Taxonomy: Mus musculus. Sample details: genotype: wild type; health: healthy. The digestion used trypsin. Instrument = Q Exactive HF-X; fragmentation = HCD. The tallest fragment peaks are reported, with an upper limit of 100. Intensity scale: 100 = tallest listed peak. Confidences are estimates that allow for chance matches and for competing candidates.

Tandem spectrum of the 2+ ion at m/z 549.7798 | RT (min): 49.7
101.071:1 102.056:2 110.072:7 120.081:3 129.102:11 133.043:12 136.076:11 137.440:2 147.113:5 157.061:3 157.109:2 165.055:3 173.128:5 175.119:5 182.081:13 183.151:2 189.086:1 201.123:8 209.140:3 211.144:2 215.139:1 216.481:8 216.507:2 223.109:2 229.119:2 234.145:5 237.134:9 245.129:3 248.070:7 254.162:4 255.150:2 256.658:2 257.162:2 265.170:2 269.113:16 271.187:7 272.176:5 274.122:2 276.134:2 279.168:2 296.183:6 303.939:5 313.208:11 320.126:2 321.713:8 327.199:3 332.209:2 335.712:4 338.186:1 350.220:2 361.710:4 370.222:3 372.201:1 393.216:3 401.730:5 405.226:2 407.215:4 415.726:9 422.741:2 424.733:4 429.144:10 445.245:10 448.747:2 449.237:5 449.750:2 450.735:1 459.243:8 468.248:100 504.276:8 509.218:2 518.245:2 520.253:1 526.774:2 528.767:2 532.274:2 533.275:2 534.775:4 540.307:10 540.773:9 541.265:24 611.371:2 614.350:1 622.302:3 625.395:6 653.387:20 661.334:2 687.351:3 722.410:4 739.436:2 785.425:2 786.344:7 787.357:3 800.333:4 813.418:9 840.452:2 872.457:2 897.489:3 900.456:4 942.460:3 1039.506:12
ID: RRPFIC(cam)SY
ID confidence: confident, 99%
Molecular formula: C49H75N15O12S; Backbone bonds with an ion: 6 of 7; From protein: Bone marrow proteoglycan (Prg2, Q61878); Position in protein: 216-223; Protein's organism: Mus musculus
Peak labels: Imm-F 120.08, Imm-C(cam) 133.04, Imm-Y 136.08, y1 182.08, y2 269.11, b4^2+ 279.17, b2-NH3 296.18, b2 313.21, b5-NH3^2+ 327.20, b5^2+ 335.71, b6-NH3^2+ 407.22, b6^2+ 415.73, y3 429.14, b7-NH3^2+ 450.74, b7^2+ 459.24, int PFIC(cam) 518.25, b4-NH3 540.31, prec-H2O^2+ 540.77, prec-NH3^2+ 541.27, b5-NH3 653.39, y6 786.34, b6-NH3 813.42, b7-NH3 900.46, y7 942.46